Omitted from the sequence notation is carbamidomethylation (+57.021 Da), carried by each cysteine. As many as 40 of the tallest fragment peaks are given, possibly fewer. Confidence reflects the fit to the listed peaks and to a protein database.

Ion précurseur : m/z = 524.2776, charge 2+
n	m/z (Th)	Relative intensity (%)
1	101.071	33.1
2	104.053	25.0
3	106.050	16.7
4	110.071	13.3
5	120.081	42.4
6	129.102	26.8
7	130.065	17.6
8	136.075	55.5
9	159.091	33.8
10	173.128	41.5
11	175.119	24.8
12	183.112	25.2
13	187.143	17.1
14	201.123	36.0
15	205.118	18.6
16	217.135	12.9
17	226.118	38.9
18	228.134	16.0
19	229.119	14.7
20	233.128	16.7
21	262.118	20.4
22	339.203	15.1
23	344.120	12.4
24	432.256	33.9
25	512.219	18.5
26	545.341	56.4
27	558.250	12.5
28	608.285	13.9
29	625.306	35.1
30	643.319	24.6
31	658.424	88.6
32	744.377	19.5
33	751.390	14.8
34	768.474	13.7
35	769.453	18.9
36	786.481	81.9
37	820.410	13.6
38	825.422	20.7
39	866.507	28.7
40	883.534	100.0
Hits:
1) WGQGTLVTVS [75%]
Marked peaks:
  106.050 y1
  205.118 y2
  643.319 b6
  512.219 b5-H2O
  625.306 b6-H2O
  825.422 b8-H2O
  101.071 immonium Q
  159.091 immonium W

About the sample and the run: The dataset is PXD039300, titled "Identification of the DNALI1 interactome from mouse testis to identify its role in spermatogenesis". The sample derives from Mus musculus. Sample conditions: material: testis; genotype: wild type; treatment: anti-DNALI1 immunoprecipitation; extract: anti-DNALI1 immunoprecipitate; method: Orbitrap Fusion HCD DDA. Digestion enzyme: trypsin. Processing: isotope clusters collapsed and converted to charge 1; other peaks left as measured.